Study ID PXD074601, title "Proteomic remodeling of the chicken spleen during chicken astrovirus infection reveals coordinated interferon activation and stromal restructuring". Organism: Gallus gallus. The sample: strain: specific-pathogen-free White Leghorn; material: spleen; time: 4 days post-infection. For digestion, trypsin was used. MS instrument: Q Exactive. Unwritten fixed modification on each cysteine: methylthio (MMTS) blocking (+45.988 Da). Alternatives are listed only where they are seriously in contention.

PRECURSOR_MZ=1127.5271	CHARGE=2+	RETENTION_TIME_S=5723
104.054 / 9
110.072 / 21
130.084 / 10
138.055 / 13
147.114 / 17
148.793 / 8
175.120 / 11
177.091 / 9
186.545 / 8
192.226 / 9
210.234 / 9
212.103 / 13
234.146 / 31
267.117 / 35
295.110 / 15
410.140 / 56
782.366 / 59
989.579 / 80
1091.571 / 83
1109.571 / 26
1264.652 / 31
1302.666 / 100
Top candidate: MYDLNSNNPNPVINYDGVSK (90%)
Formula: C97H148N26O34S | Calculated monoisotopic mass: 2253.0372 Da | Error: +1.1 ppm | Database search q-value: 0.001 | Protein match: Target of rapamycin complex subunit lst8 (MLST8, A0A8V0Z4H5) | Species: Gallus gallus | Order not shown by the fragments: M1-Y2, L4-N8, P9-N10, P11-I13, N14-V18
Fragment annotation:
147.114	y(1)
234.146	y(2)
782.366	y(7)
1091.571	y(10)
1302.666	y(12)
295.110	b(2)
410.140	b(3)
130.084	y(1)-NH3
267.117	a(2)
212.103	int NP
104.054	M immonium